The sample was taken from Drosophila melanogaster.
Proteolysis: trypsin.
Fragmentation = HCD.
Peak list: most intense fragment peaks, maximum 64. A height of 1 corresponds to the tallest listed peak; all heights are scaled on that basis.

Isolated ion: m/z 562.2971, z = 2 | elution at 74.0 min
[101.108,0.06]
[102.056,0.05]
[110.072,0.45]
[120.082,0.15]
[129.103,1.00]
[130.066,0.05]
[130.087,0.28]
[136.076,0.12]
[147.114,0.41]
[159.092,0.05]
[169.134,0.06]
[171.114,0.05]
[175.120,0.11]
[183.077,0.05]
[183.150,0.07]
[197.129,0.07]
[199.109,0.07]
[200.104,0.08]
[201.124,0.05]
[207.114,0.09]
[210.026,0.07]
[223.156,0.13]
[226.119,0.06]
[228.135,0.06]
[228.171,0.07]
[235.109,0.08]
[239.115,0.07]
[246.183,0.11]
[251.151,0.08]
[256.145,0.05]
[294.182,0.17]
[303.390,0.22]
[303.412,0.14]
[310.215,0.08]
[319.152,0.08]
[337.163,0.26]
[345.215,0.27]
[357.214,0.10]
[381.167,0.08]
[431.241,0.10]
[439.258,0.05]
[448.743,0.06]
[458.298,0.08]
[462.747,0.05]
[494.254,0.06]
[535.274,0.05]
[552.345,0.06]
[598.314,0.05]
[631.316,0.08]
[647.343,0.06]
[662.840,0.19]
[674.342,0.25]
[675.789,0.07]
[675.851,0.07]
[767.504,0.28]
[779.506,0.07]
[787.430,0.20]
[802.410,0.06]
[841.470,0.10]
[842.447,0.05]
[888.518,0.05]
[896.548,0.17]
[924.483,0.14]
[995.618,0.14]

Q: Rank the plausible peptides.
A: AQHIGWHFK [almost certain]

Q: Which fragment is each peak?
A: 101.11 imm K, 110.07 imm H, 120.08 imm F, 129.10 y1-H2O, 130.09 y1-NH3, 147.11 y1, 159.09 imm W, 183.08 b2-NH3, 200.10 b2, 294.18 y2, 319.15 b3-H2O, 337.16 b3, 381.17 int. GWH, 431.24 y3, 462.75 y7 2+, 494.25 int. HIGW, 674.34 y5, 787.43 y6, 924.48 y7

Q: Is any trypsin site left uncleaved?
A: Missed sites: 0.